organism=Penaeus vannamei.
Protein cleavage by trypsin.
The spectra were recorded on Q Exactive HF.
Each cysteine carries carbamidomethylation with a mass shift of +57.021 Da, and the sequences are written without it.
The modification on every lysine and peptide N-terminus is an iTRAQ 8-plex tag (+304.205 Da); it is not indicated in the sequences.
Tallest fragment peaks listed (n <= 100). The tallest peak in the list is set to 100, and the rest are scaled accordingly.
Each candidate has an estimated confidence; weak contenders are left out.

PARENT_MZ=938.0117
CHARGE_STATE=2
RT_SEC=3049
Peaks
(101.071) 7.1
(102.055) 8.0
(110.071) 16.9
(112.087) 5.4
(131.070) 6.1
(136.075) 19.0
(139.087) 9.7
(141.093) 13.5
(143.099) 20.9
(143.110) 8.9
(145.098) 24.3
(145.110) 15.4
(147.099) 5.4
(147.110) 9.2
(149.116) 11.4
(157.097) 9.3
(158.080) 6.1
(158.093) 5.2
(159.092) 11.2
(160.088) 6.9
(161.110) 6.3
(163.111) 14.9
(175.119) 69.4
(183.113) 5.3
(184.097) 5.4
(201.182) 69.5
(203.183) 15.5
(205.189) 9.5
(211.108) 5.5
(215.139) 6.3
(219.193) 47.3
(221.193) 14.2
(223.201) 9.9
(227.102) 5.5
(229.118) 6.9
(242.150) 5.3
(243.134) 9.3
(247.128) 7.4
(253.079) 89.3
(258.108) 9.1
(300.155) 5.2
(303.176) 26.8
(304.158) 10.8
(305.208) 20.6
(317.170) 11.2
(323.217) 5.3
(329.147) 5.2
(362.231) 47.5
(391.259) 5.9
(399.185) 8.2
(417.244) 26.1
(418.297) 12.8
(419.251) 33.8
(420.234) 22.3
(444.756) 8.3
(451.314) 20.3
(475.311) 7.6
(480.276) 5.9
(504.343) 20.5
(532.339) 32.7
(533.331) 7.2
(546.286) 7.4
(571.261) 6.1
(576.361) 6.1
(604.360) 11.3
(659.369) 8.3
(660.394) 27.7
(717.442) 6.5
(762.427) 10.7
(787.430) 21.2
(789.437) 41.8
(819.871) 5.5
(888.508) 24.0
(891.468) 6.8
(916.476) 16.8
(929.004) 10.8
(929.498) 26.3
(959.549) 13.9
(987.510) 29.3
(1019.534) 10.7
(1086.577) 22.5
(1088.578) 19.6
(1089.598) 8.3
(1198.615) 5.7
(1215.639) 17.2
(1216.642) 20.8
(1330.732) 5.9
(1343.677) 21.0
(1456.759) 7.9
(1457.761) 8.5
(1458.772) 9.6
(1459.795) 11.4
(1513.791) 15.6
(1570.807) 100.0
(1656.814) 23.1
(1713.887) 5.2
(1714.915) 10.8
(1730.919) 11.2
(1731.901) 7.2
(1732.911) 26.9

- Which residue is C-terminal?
  The residue is arginine (R).

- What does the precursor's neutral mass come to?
  Taking the proton mass 1.00728 off the m/z and then multiplying by 2 gives 1874.009 Da.

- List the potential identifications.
  - GGLQEVAEQLELER (0.99)

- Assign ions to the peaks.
  y1: 175.12
b1: 362.23
b5: 789.44
b2: 419.25
b3: 532.34
y8: 987.51
b4: 660.39
precursor-NH3++: 929.50
y3: 417.24
b6: 888.51
y9: 1086.58
y6: 787.43
y11: 1343.68
b9: 1216.64
a3: 504.34
b8: 1088.58
y7: 916.48
y13: 1513.79
b7: 959.55
precursor-H2O++: 929.00
y2: 304.16
b11: 1458.77
y12 iso1: 1457.76
y5: 659.37
imm. E: 102.06
y12: 1456.76
y4: 546.29
imm. Q: 101.07
a2: 391.26
imm. R-NH3: 112.09
internal EVA: 300.16
internal AEQ: 329.15
y1-NH3: 158.09

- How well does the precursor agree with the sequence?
  From the calculated m/z, 938.0099, an error of +1.9 ppm follows.

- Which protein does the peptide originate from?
  poly(A)-specific ribonuclease (C7M84_004682, A0A423TJX5), residues 230 to 243 (other genes whose proteins hold it: 1).

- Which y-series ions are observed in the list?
  y1, y2, y3, y4, y5, y6, y7, y8, y9, y11, y12 and y13.